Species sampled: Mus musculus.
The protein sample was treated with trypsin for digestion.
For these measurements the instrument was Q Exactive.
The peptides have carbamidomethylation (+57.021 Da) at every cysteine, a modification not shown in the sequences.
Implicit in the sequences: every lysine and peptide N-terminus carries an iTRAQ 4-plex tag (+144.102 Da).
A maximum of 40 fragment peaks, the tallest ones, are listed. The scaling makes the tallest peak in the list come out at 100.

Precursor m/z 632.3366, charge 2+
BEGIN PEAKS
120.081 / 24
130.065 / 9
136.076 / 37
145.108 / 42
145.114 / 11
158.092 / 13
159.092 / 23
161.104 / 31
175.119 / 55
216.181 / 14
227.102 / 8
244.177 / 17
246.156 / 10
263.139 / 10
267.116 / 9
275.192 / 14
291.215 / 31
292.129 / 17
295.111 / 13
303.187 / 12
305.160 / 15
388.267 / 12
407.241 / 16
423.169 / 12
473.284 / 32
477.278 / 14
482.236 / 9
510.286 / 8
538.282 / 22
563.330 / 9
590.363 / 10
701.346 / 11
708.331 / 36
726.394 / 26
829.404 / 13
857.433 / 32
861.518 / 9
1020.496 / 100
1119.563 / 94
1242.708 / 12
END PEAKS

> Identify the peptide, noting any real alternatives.
#1 VYMYQLFR (0.99)

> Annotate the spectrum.
F immonium (120.08), Y immonium (136.08), whole tag (145.11), y1-NH3+ (158.09), y1+ (175.12), a1+ (216.18), b1+ (244.18), internal YM-CO (267.12), internal YQ (292.13), internal YM (295.11), y2-NH3+ (305.16), b2+ (407.24), internal MYQ (423.17), a3+ (510.29), b3+ (538.28), y4+ (563.33), b4+ (701.35), y5+ (726.39), b5+ (829.40), y6+ (857.43), y7+ (1020.50)

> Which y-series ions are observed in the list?
y1, y4, y5, y6 and y7.

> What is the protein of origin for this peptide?
Glycogen synthase kinase-3 alpha (Gsk3a, Q2NL51), residues 223 to 230.